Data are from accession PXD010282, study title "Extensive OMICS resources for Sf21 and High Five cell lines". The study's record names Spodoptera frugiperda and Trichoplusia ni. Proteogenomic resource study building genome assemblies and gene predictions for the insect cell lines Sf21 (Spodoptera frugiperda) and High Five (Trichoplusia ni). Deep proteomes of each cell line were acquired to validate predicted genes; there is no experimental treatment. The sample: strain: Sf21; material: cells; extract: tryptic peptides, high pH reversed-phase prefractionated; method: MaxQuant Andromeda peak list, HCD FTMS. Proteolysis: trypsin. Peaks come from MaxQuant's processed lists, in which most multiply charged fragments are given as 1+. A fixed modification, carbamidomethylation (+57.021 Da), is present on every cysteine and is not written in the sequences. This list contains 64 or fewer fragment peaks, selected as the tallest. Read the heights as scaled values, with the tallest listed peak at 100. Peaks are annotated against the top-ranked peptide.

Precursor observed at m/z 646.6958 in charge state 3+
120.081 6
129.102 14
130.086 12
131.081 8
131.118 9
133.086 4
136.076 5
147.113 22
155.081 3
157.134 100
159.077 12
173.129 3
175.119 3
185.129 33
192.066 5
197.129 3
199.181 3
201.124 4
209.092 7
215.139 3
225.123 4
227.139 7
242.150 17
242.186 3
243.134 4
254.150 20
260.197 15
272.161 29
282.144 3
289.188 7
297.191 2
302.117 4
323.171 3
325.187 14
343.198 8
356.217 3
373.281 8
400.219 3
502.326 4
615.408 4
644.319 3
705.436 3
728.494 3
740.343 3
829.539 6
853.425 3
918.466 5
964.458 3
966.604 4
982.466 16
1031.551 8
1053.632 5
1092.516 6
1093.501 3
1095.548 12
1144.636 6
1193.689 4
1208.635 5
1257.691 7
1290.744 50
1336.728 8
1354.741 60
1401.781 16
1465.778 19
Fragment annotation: 147.113: y1 +K; 260.197: y2 +L; 373.281: y3 +L; 502.326: y4 +E; 615.408: y5 +L; 728.494: y6 +I; 829.539: y7 +T; 966.604: y8 +H; 1053.632: y9 +S; 1257.691: y11 +GM[Oxidation]; 1354.741: y12 +P; 185.129: b2 +AI; 272.161: b3 +S; 343.198: b4 +A; 129.102: y1-H2O; 130.086: y1-NH3; 242.186: y2-H2O; 1193.689: y11-CH4SO; 1290.744: y12-CH4SO; 1336.728: y12-H2O; 1465.778: y13-NH3; 254.150: b3-H2O; 325.187: b4-H2O; 1092.516: b11-NH3; 157.134: a2; 131.081: internal-SA-CO; 155.081: internal-PG; 159.077: internal-SA; 173.129: internal-IS-CO; 197.129: internal-TI-H2O; 201.124: internal-IS; 215.139: internal-TI; 225.123: internal-LE-H2O; 242.150: internal-LQ; 243.134: internal-LE; 302.117: internal-PGM[Oxidation]; 356.217: internal-ILE; 400.219: internal-SALQ
Possible identities: {"AISALQPGM[Oxidation]SHTILELLK": "99%"}
PTMs: oxidation on M9
Molecular formula: C86H148N22O26S
Measured neutral mass: 1937.066 Da